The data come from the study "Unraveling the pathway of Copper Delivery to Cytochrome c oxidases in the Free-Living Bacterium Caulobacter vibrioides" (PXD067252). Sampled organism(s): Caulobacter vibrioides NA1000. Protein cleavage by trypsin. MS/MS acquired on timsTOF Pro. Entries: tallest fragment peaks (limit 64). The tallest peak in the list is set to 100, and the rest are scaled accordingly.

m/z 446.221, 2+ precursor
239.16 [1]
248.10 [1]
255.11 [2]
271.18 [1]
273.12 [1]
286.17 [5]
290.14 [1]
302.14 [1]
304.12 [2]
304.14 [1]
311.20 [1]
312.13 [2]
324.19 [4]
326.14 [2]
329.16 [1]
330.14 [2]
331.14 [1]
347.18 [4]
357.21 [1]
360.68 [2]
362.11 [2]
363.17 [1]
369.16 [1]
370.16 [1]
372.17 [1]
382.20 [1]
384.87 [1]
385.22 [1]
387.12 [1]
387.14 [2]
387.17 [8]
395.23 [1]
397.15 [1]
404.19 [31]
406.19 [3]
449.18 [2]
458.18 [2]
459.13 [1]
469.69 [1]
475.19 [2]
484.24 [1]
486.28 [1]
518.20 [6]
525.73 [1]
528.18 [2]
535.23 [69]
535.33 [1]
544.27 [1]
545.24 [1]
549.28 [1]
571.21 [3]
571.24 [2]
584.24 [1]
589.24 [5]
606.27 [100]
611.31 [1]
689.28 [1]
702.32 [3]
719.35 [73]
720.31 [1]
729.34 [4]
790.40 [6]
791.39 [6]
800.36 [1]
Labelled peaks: 290.14 y2 +DR, 404.19 y4 +GG, 535.23 y5 +M, 606.27 y6 +A, 719.35 y7 +L, 790.40 y8 +A, 286.17 b3 +TAL, 357.21 b4 +A, 273.12 y2-NH3, 329.16 y3-H2O, 330.14 y3-NH3, 387.17 y4-NH3, 518.20 y5-NH3, 589.24 y6-NH3, 702.32 y7-NH3
Possible identities: {"TALAMGGDR": "99%"}
Intensity explained: 79% | Cleavages seen: 6 of 8 | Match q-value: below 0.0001 | Observed mass: 890.427 Da | Residues the ladder does not order: D8-R9